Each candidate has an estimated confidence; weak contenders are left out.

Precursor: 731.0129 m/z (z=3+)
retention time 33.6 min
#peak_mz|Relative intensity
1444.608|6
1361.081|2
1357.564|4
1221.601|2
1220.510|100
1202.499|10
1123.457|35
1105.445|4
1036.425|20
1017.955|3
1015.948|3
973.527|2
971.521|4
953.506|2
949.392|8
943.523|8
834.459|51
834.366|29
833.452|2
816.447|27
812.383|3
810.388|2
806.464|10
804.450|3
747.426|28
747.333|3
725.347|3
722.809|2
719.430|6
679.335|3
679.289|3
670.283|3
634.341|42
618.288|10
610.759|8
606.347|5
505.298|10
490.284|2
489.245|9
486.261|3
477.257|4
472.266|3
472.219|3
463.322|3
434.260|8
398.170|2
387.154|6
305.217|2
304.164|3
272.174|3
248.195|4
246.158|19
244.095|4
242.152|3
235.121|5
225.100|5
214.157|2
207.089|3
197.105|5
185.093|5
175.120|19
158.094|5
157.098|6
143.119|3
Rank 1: [TMTpro]-EAELSHPSSDSEENEAR, very high
Molecular formula: C82[13C]7H140N24[15N]2O38
Calculated mass: 2189.9997 Da
Matched intensity: 91%
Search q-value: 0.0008
Protein match: Transient receptor potential cation channel subfamily M member 3 (Trpm3, J9SQF3)
Observed mass: 2190.017 Da
Stretches of unproven order: N14-E15
Identified fragments:
- 157.098: int(PS-CO)
- 158.094: y1-NH3
- 175.120: y1
- 185.093: int(PS)
- 197.105: int(SH-CO)
- 207.089: int(SH-H2O)
- 225.100: int(SH)
- 235.121: int(HP)
- 244.095: int(EN)
- 246.158: y2
- 305.217: tag ion
- 387.154: int(PSSD)
- 434.260: b1
- 472.219: y4-NH3
- 477.257: b6-H2O++
- 486.261: b6++
- 489.245: y4
- 505.298: b2
- 606.347: a3
- 610.759: y11++
- 618.288: y5
- 634.341: b3
- 670.283: y12-H2O++
- 679.289: y12++
- 679.335: b10++
- 719.430: a4
- 722.809: y13++
- 747.333: y6
- 747.426: b4
- 806.464: a5
- 816.447: b5-H2O
- 834.366: y7
- 834.459: b5
- 943.523: a6
- 949.392: y8
- 953.506: b6-H2O
- 971.521: b6
- 1036.425: y9
- 1105.445: y10-H2O
- 1123.457: y10
- 1202.499: y11-H2O
- 1220.510: y11
- 1357.564: y12
- 1444.608: y13

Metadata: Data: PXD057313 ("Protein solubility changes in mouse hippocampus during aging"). The sample analysed here came from Mus musculus. The study examines how protein solubility changes in the mouse hippocampus during aging, profiling soluble and insoluble protein fractions. Samples from different ages and fractions were labelled with 18-plex TMT, pooled, and fractionated by basic pH reverse phase chromatography, so each run holds all conditions. Sample conditions: run type: fraction series; material: hippocampus; fraction: 9. Peptides were generated by digestion with trypsin. These are HCD spectra acquired on Orbitrap Exploris 480.